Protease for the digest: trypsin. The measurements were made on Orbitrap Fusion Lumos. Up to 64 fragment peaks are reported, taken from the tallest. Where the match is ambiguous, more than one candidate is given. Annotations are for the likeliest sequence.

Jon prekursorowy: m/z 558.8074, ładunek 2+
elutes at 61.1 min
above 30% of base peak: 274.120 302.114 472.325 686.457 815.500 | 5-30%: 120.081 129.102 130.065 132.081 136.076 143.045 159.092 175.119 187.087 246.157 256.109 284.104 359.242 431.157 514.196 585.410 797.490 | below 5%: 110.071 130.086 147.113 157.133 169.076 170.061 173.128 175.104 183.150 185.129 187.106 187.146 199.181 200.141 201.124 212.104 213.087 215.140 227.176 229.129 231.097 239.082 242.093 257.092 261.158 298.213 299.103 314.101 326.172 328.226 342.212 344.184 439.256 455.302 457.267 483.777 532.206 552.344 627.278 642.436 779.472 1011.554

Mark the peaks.
y1 +R = 175.119, y2 +A = 246.157, y3 +L = 359.242, y4 +L = 472.325, y5 +I = 585.410, y6 +T = 686.457, y7 +E = 815.500, b2 +DW = 302.114, b3 +E = 431.157, b4 +T = 532.206, y2-NH3 = 229.129, y3-NH3 = 342.212, y4-NH3 = 455.302, y7-H2O = 797.490, b2-H2O = 284.104, b4-H2O = 514.196, b5-H2O = 627.278, a2 = 274.120, int(LA-CO) = 157.133, int(LA) = 185.129, int(TI-CO) = 187.146, int(IL-CO) = 199.181, int(ET-H2O) = 213.087, int(TI) = 215.140, int(IL) = 227.176, int(ET) = 231.097, int(LLA) = 298.213, int(ETI-H2O) = 326.172, int(TIL) = 328.226, int(ETI) = 344.184, int(ETIL) = 457.267, imm. W = 159.092

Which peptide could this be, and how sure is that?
{"DWETILLAR": "99%"}